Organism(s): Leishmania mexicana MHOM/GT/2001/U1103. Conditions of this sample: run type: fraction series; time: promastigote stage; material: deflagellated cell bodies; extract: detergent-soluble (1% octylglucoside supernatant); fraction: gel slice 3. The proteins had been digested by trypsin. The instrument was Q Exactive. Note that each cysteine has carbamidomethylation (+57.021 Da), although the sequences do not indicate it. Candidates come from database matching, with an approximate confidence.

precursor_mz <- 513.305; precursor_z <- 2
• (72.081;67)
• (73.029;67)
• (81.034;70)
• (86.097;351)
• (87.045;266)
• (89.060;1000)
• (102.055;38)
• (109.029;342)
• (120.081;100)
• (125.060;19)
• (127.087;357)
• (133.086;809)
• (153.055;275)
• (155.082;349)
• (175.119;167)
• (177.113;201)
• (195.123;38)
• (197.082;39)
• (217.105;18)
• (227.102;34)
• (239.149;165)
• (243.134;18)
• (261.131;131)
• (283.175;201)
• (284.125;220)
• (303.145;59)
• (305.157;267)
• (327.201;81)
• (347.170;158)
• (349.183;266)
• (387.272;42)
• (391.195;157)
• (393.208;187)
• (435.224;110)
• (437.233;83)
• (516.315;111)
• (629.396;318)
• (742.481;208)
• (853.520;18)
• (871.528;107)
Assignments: 72.081 = Imm-V | 86.097 = Imm-L/I | 102.055 = Imm-E | 127.087 = a2 | 155.082 = b2 | 175.119 = y1 | 284.125 = b3 | 387.272 = y3 | 516.315 = y4 | 629.396 = y5 | 742.481 = y6 | 853.520 = y7-H2O | 871.528 = y7
Call: GPELLEVLR
Est. probability: 0.99
Other possibilities: nothing close
Modifications: none | Monoisotopic mass: 1024.5917 Da | Explained intensity: 31% | Bonds covered: 6 of 8 | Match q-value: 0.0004 | From protein: Importin N-terminal domain-containing protein (LMXM_07_0720, E9AL86) | Position in protein: 545-553 | Order not fixed by the main ion series: G1-P2, V7-L8